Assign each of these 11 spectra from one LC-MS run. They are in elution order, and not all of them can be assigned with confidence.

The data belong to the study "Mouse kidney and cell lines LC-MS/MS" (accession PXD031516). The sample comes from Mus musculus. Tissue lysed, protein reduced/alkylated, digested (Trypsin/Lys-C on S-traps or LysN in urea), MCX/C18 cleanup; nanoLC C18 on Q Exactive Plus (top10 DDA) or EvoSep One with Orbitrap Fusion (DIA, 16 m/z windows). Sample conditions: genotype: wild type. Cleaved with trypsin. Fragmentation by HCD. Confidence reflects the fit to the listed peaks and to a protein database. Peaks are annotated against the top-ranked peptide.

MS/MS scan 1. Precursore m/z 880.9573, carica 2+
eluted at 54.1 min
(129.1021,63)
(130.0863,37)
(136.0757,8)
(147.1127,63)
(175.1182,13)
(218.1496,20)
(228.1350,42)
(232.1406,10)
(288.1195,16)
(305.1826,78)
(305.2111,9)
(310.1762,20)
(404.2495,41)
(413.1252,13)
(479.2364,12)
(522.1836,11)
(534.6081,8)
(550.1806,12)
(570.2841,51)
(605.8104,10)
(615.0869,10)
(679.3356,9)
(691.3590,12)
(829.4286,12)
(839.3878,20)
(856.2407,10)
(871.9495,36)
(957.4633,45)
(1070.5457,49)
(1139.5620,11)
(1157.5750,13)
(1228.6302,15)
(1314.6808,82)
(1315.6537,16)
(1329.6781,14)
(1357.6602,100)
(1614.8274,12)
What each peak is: {"y1+ +K": 147.1127, "y2+ +A": 218.1496, "y3+ +S": 305.1826, "y4+ +V": 404.2495, "y7+ +SAE": 691.3590, "b8+": 957.4633, "b8++": 479.2364, "b9+ +I": 1070.5457, "b10+ +S": 1157.5750, "b11+ +A": 1228.6302, "b12+ +E": 1357.6602, "b12++": 679.3356, "y1-H2O+": 129.1021, "y1-NH3+": 130.0863, "b10-H2O+": 1139.5620, "b10-H2O++": 570.2841, "b11-H2O++": 605.8104, "p-H2O++": 871.9495, "internal SAE": 288.1195}
Candidates, best first:
* RLAETQEEISAEVSAK: secure, 99%
Cleavages seen: 8 of 15 | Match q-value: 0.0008 | Source protein: Putative RNA-binding protein Luc7-like 1 (Luc7l, Q9CYI4) | Residues whose order the peaks leave open: R1-E8

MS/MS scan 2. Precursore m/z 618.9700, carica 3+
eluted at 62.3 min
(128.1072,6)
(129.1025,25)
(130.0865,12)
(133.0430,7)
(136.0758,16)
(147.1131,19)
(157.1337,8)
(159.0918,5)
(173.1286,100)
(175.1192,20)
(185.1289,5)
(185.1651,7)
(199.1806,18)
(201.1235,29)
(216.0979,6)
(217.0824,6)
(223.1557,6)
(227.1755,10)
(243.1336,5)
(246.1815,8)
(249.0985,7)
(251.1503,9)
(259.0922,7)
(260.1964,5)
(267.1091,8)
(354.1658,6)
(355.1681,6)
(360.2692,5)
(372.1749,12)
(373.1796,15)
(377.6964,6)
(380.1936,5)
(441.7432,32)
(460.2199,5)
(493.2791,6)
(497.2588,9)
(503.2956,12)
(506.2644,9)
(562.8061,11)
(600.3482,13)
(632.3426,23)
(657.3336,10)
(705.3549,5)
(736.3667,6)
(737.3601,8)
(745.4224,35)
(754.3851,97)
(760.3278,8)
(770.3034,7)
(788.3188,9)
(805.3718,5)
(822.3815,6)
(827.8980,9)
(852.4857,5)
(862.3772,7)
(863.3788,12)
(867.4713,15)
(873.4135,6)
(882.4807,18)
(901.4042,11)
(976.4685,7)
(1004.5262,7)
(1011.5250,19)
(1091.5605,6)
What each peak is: {"y1+ +R": 175.1192, "y5+": 657.3336, "y6+ +P": 754.3851, "y6++": 377.6964, "y7+ +L": 867.4713, "y8+ +H": 1004.5262, "y9+ +S": 1091.5605, "y14++": 827.8980, "b2+ +TV": 201.1235, "y6-NH3+": 737.3601, "a2+": 173.1286}
Candidates, best first:
* TVATEDFSHLPPEQQR: probable, 90%
Cleavages seen: 7 of 15 | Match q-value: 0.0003 | Source protein: Cdc42-interacting protein 4 (Trip10, Q8CJ53) | Residues whose order the peaks leave open: T1-V2, A3-F7, P12-Q15

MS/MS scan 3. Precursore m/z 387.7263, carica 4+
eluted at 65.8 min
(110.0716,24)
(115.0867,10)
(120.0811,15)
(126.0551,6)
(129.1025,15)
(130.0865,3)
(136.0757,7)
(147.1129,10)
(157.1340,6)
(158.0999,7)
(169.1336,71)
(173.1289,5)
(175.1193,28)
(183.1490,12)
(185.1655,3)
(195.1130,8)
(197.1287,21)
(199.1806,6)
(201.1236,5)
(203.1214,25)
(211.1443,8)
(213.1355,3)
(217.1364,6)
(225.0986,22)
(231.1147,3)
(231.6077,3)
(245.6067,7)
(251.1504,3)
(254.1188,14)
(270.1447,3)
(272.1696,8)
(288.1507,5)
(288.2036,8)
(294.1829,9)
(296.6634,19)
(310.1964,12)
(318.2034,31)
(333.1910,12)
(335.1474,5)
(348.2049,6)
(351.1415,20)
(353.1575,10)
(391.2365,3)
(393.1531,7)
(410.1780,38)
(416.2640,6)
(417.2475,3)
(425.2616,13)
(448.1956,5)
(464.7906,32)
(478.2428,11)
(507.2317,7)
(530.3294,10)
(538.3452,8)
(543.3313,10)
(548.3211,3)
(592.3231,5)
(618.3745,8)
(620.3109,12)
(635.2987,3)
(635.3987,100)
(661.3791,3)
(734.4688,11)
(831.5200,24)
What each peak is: {"y1+ +R": 175.1193, "y2+ +L": 288.2036, "y3+ +H": 425.2616, "y3++": 213.1355, "y4+ +L": 538.3452, "y5+ +P": 635.3987, "y5++": 318.2034, "y6+ +V": 734.4688, "y7+ +P": 831.5200, "y7++": 416.2640, "y8++ +P": 464.7906, "y8+++": 310.1964, "b2+ +SH": 225.0986, "b3+ +Q": 353.1575, "b4+ +G": 410.1780, "b5+ +P": 507.2317, "b5++": 254.1188, "b6+ +L": 620.3109, "y5-NH3+": 618.3745, "b3-H2O+": 335.1474, "b4-NH3+": 393.1531, "b5-NH3++": 245.6067, "a6+": 592.3231, "internal PV-CO": 169.1336, "internal PL-CO": 183.1490, "internal PP": 195.1130, "internal PV": 197.1287, "internal PL": 211.1443, "internal LH": 251.1504, "internal PPV": 294.1829, "internal PLH": 348.2049, "internal PPVP": 391.2365, "H immonium": 110.0716}
Candidates, best first:
* SHQGPLPPVPLHLR: secure, 99%
Cleavages seen: 12 of 13 | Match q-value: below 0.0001 | Source protein: ATPase WRNIP1 (Wrnip1, Q91XU0) | Residues whose order the peaks leave open: S1-H2

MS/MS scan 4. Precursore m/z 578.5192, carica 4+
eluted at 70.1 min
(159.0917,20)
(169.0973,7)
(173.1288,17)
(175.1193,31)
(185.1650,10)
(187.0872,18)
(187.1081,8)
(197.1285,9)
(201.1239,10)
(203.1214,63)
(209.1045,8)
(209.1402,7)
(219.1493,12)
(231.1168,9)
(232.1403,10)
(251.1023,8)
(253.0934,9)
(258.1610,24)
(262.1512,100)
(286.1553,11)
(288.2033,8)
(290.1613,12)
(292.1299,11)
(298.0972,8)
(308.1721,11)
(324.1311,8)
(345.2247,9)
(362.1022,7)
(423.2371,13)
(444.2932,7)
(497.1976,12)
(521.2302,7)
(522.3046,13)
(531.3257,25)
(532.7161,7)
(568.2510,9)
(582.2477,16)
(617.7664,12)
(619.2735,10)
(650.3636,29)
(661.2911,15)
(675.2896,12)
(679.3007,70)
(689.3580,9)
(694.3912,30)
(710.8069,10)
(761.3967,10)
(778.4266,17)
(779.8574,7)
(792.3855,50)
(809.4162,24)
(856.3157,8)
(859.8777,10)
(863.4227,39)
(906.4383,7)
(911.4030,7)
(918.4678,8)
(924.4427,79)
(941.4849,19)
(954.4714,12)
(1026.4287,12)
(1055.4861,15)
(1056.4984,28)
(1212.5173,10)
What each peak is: {"y1+ +R": 175.1193, "y2+ +S": 262.1512, "y5+ +GSD": 521.2302, "y7+ +TG": 679.3007, "y8+ +I": 792.3855, "y9+ +A": 863.4227, "y15++": 779.8574, "y16++ +C(+57.02)": 859.8777, "y17+++ +H": 619.2735, "b2+ +VW": 286.1553, "y7-H2O+": 661.2911, "y12-H2O+": 1212.5173, "a2+": 258.1610, "internal HA": 209.1045, "internal DH": 253.0934, "internal HC(+57.02)": 298.0972, "internal GLH": 308.1721, "internal DHA": 324.1311, "internal HAIT": 423.2371, "W immonium": 159.0917}
Candidates, best first:
* VWGLHC(+57.02)SQLDDHAITGGSDSR: secure, 99%
Cleavages seen: 10 of 20 | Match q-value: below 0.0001 | Source protein: Transducin beta-like protein 3 (Tbl3, Q8C4J7) | Residues whose order the peaks leave open: V1-W2, G3-L4, S7-H12, T15-G16, G17-D19

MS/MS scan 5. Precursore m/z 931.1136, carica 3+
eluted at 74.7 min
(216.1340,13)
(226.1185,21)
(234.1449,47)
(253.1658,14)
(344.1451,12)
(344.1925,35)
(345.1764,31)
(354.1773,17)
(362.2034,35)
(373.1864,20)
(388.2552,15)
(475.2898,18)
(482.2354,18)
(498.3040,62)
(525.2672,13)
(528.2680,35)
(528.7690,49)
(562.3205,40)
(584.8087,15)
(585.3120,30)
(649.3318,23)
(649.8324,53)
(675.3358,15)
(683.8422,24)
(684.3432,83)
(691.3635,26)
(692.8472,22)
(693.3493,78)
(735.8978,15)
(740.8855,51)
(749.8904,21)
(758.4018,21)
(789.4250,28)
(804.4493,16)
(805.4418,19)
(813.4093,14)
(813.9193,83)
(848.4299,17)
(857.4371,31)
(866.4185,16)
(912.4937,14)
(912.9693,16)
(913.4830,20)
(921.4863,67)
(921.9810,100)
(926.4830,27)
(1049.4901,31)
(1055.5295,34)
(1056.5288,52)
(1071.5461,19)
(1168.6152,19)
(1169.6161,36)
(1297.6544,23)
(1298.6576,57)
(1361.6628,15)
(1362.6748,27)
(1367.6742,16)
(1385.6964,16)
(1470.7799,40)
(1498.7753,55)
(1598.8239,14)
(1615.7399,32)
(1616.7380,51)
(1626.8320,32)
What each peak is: {"y2+ +SK": 234.1449, "b9+": 1056.5288, "b15+": 1626.8320, "y2-H2O+": 216.1340, "b13-NH3+": 1367.6742, "a15+": 1598.8239}
Candidates, best first:
* VGFYVNTFQSIAGLEENFHKEM(+15.99)SK: uncertain, 60%
* EDANVFASAMMHALEVLNSQEAAQSK: outside chance, 5%
* something unlisted: outside chance, 35%
More than one peptide fits the precursor and some of the fragments.

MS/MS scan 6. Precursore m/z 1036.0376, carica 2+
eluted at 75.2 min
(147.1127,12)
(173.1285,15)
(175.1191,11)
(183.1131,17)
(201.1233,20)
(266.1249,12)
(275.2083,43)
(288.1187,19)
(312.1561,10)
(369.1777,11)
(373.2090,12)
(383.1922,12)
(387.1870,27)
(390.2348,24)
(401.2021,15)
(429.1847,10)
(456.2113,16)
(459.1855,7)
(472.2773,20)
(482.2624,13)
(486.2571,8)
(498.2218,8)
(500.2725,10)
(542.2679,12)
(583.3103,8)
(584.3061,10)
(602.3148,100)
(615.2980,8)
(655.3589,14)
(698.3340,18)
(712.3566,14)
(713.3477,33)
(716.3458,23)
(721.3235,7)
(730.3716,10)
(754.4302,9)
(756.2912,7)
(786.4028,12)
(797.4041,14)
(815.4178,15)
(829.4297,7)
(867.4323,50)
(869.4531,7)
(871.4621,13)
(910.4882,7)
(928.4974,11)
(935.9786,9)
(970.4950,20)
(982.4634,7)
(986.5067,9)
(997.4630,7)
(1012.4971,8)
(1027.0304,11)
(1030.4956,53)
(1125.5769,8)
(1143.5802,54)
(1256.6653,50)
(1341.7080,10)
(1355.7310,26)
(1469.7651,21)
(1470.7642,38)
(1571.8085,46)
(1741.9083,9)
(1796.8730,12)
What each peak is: {"y1+ +K": 147.1127, "y2+ +K": 275.2083, "y3+ +D": 390.2348, "y5+ +PD": 602.3148, "y6+ +Q": 730.3716, "y7+ +H": 867.4323, "y8+ +Y": 1030.4956, "y9+ +L": 1143.5802, "y10+ +I": 1256.6653, "y11+ +V": 1355.7310, "y12+ +D": 1470.7642, "y13+ +T": 1571.8085, "y13++": 786.4028, "y15+ +GL": 1741.9083, "y15++": 871.4621, "y16++ +E": 935.9786, "y17++ +T": 986.5067, "b2+ +VT": 201.1233, "b4+ +EG": 387.1870, "b5+ +L": 500.2725, "b7+ +TD": 716.3458, "b8+ +V": 815.4178, "b9+ +I": 928.4974, "b12+ +LYH": 1341.7080, "b13+ +Q": 1469.7651, "b16+ +PDD": 1796.8730, "y3-NH3+": 373.2090, "y5-H2O+": 584.3061, "y6-H2O+": 712.3566, "y6-NH3+": 713.3477, "y9-H2O+": 1125.5769, "b2-H2O+": 183.1131, "b3-H2O+": 312.1561, "b4-H2O+": 369.1777, "b5-H2O+": 482.2624, "b6-H2O+": 583.3103, "b7-H2O+": 698.3340, "b8-H2O+": 797.4041, "b9-H2O+": 910.4882, "a2+": 173.1285, "a5+": 472.2773, "p-H2O++": 1027.0304, "internal HQ": 266.1249, "internal TEG": 288.1187, "internal TEGL": 401.2021, "internal PDDK": 456.2113}
Candidates, best first:
* VTEGLTDVILYHQPDDKK: secure, 99%
Cleavages seen: 16 of 17 | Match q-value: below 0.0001 | Source protein: Heterogeneous nuclear ribonucleoprotein Q (Syncrip, Q7TMK9) | Residues whose order the peaks leave open: P14-D15

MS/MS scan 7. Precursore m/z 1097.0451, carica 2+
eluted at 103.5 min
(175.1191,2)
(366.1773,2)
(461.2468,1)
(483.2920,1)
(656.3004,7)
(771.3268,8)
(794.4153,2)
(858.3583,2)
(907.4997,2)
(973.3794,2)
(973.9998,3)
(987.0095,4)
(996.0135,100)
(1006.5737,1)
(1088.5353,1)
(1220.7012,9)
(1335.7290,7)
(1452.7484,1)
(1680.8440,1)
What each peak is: {"y1+ +R": 175.1191, "y4+ +GQT": 461.2468, "y7+ +SFV": 794.4153, "y8+ +L": 907.4997, "y9+ +V": 1006.5737, "y11+ +TL": 1220.7012, "y12+ +D": 1335.7290, "y15+ +ETD": 1680.8440, "y18++ +PGR": 996.0135, "b8+": 858.3583, "b9+ +D": 973.3794, "y18-H2O++": 987.0095, "p-NH3++": 1088.5353, "internal PGRETD": 656.3004}
Candidates, best first:
* SDPGRETDDTLVLSFVGQTR: probable, 90%
Cleavages seen: 9 of 19 | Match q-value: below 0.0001 | Source protein: DNA damage-binding protein 1 (Ddb1, Q3U1J4) | Residues whose order the peaks leave open: S1-D2, P3-R5, E6-D8, T10-L11, S14-V16, G17-T19

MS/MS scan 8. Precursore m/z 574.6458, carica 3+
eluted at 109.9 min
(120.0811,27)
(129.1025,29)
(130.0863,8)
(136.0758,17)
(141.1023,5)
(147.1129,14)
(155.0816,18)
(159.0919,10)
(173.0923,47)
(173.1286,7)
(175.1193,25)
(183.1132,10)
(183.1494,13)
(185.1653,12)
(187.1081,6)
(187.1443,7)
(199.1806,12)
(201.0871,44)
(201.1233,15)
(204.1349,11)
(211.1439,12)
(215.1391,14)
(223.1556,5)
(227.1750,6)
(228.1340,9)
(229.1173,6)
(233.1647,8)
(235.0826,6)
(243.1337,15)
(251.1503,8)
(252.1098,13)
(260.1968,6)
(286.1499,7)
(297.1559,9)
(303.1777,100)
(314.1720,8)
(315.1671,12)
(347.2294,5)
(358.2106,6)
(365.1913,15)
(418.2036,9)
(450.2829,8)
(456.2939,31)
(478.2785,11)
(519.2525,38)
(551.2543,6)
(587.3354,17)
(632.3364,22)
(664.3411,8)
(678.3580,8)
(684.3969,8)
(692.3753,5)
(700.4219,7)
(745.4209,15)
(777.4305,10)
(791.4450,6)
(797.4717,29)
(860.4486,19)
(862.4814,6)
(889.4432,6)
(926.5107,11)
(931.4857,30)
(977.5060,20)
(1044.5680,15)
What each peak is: {"y1+ +R": 175.1193, "y2+ +Q": 303.1777, "y3+ +D": 418.2036, "y4+ +T": 519.2525, "y5+ +L": 632.3364, "y6+ +L": 745.4209, "y7+ +D": 860.4486, "y8+ +A": 931.4857, "y9+ +L": 1044.5680, "b2+ +AE": 201.0871, "b3+ +I": 314.1720, "b6+ +INH": 678.3580, "b7+ +L": 791.4450, "b8+ +A": 862.4814, "b9+ +D": 977.5060, "y2-NH3+": 286.1499, "a2+": 173.0923, "internal LT-CO": 187.1443, "internal II-CO": 199.1806, "internal DL-CO": 201.1233, "internal LT": 215.1391, "internal HL-CO": 223.1556, "internal II": 227.1750, "internal IN": 228.1340, "internal DL": 229.1173, "internal EI": 243.1337, "internal HL": 251.1503, "internal NH": 252.1098, "internal INH": 365.1913, "internal IINH": 478.2785}
Candidates, best first:
* AEIINHLADLLTDQR: secure, 99%
Cleavages seen: 11 of 14 | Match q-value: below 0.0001 | Source protein: Delta-1-pyrroline-5-carboxylate synthase (Aldh18a1, Q9Z110) | Residues whose order the peaks leave open: A1-E2, I4-H6

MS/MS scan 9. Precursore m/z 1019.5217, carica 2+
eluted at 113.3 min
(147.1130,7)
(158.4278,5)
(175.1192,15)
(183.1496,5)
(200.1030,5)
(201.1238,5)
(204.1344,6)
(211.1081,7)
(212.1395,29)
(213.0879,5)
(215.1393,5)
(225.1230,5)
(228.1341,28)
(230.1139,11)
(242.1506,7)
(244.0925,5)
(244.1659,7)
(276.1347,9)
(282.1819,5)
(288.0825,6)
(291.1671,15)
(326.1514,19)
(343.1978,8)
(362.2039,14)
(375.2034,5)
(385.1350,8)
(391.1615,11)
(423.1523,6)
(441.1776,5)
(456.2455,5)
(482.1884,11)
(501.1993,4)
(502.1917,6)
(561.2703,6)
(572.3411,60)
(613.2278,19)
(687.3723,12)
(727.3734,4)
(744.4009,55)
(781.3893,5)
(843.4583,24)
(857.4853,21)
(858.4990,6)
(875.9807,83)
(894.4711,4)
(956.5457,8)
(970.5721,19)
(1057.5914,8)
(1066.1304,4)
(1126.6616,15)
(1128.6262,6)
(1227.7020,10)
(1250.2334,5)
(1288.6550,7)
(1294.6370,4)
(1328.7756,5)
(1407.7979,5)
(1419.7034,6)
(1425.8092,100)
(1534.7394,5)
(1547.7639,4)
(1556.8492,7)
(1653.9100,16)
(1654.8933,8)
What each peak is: {"y1+ +R": 175.1192, "y7+": 744.4009, "y8+ +L": 857.4853, "y9+ +I": 970.5721, "y11+ +GV": 1126.6616, "y12+ +T": 1227.7020, "y14+ +PT": 1425.8092, "y15+ +M": 1556.8492, "y16+ +P": 1653.9100, "y17++ +P": 875.9807, "b3+ +DGD": 288.0825, "b4+ +P": 385.1350, "b5+ +P": 482.1884, "b6+ +M": 613.2278, "b13+": 1294.6370, "y7-NH3+": 727.3734, "y14-H2O+": 1407.7979, "internal DP": 213.0879, "internal TL": 215.1393, "internal PPM": 326.1514, "internal DPPM": 441.1776, "internal PTTGV": 456.2455}
Candidates, best first:
* DGDPPMPTTGVILPSGNTLR: secure, 99%
Cleavages seen: 10 of 19 | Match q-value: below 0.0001 | Source protein: FRY like transcription coactivator (Fryl, F8VQ05) | Residues whose order the peaks leave open: D1-D3, P7-T8, G10-V11, P14-L19
Another precursor seems to contribute: VQFQDMC(+57.02)ATIGVDPLASGK [z=2] - y1+ 147.1130, y2+ 204.1344, b2+ 228.1341, y3+ 291.1671, y4+ 362.2039, b3+ 375.2034, y6+ 572.3411, y7+ 687.3723, y9+ 843.4583, y10+ 956.5457, y11+ 1057.5914, y12+ 1128.6262, y13+ 1288.6550, y14+ 1419.7034

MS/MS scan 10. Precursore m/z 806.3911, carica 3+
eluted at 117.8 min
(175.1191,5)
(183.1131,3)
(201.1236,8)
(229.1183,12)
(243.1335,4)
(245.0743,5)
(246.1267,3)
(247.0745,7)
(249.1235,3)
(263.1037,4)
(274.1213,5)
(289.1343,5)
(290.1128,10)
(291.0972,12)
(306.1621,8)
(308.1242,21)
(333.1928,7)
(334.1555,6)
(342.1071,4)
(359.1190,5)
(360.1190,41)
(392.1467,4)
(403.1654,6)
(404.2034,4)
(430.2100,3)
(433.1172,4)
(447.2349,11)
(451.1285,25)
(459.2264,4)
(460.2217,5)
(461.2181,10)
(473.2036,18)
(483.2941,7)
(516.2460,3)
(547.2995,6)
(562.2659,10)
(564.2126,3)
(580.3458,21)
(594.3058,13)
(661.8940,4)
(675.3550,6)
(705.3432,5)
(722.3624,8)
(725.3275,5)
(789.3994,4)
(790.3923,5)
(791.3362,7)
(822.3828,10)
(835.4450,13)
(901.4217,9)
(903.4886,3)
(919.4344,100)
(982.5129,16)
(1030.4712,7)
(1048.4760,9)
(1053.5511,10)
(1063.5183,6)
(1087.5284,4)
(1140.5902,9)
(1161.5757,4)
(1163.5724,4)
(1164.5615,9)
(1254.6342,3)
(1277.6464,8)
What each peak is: {"y5+": 483.2941, "y6+ +P": 580.3458, "b2+ +MD": 247.0745, "y2-NH3+": 201.1236}
Candidates, best first:
* MDFEDLGLVDWEHHLPPPAAK: uncertain, 60%
* something unlisted: uncertain, 40%
Another precursor seems to contribute: LDENSAFLQFNWK [z=2] - b2+ 229.1183, y2+ 333.1928, y3+ 447.2349, y4+ 594.3058, y5+ 722.3624, y6+ 835.4450, y7+ 982.5129, y8+ 1053.5511, y9+ 1140.5902, y10+ 1254.6342

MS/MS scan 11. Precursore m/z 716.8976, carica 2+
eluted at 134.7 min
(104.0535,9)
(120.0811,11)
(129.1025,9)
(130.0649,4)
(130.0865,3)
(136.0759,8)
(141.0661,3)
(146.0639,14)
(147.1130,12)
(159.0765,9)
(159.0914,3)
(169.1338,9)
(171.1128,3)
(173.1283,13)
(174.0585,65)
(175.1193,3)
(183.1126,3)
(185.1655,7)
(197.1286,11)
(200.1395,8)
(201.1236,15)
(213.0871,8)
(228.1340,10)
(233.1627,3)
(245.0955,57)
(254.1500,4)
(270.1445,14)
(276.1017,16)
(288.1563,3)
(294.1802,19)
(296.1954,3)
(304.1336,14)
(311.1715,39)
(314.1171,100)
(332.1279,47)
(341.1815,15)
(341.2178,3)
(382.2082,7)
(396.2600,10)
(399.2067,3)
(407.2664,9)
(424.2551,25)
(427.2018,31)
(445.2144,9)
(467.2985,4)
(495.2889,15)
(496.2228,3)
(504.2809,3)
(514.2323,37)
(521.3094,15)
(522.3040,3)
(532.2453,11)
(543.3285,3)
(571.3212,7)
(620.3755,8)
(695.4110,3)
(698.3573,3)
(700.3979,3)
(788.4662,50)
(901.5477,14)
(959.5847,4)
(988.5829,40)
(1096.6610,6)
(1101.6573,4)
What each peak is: {"y1+ +K": 147.1130, "y2+ +F": 294.1802, "y3+ +I": 407.2664, "y4+ +N": 521.3094, "y5+ +V": 620.3755, "y7+ +AP": 788.4662, "y8+ +L": 901.5477, "y9+ +S": 988.5829, "y10+ +L": 1101.6573, "b1+ +(+42.01)-M": 174.0585, "b2+ +A": 245.0955, "b3+ +S": 332.1279, "b4+ +L": 445.2144, "b5+ +S": 532.2453, "y1-H2O+": 129.1025, "y1-NH3+": 130.0865, "y4-NH3+": 504.2809, "y6-NH3+": 700.3979, "b3-H2O+": 314.1171, "b4-H2O+": 427.2018, "b5-H2O+": 514.2323, "b7-H2O+": 698.3573, "a1+": 146.0639, "a3+": 304.1336, "internal AS-H2O": 141.0661, "internal AS": 159.0765, "internal PV-CO": 169.1338, "internal SL-CO": 173.1283, "internal SL-H2O": 183.1126, "internal PV": 197.1286, "internal NI-CO": 200.1395, "internal SL": 201.1236, "internal NI": 228.1340, "internal SLS-H2O": 270.1445, "internal SLS": 288.1563, "internal PVN": 311.1715, "internal APVN": 382.2082, "internal PVNI": 424.2551, "internal PVNIF": 571.3212, "M immonium": 104.0535, "F immonium": 120.0811}
Candidates, best first:
* (+42.01)-MASLSLAPVNIFK: secure, 99%
Cleavages seen: 11 of 12 | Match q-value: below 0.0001 | Source protein: T-complex protein 1 subunit beta (Cct2, P80314) | Residues whose order the peaks leave open: A7-P8